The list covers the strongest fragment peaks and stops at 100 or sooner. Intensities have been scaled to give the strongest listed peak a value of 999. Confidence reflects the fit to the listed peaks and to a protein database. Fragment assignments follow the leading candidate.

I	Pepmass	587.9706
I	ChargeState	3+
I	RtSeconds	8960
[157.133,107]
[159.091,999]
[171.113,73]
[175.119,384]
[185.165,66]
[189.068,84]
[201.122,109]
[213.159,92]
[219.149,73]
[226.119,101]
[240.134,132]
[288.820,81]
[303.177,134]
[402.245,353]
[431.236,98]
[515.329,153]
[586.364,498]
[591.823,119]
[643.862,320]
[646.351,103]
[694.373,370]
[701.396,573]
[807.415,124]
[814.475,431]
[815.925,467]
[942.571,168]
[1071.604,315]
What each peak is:
y(1): 175.12
y(2): 303.18
y(3): 402.25
y(4): 515.33
y(5): 586.36
y(6): 701.40
y(7): 814.48
y(8): 942.57
y(9): 1071.60
y(11)^2+: 643.86
y(12)^2+: 694.37
y(14)^2+: 815.93
b(2): 189.07
y(10)-NH3^2+: 591.82
y(14)-NH3^2+: 807.42
internal-IV-CO: 185.17
internal-IV: 213.16
Imm-W: 159.09
First choice: MGWTSQEKLDAIVQR [confident]
Calculated mass: 1760.8880 Da | Mass error: +1.1 ppm | Intensity explained: 87% | Bond coverage: 13 of 14 | From protein: Malate dehydrogenase (mdh, Q5LXE1) | Order not fixed by the main ion series: S5-Q6

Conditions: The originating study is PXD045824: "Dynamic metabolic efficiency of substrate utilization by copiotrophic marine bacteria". Species in the dataset: Alteromonas macleodii and Ruegeria pomeroyi DSS-3. Experimental condition: strain: DSS-3; material: cells; medium: glucose + acetate. For digestion, trypsin was used. The instrument was Orbitrap Fusion.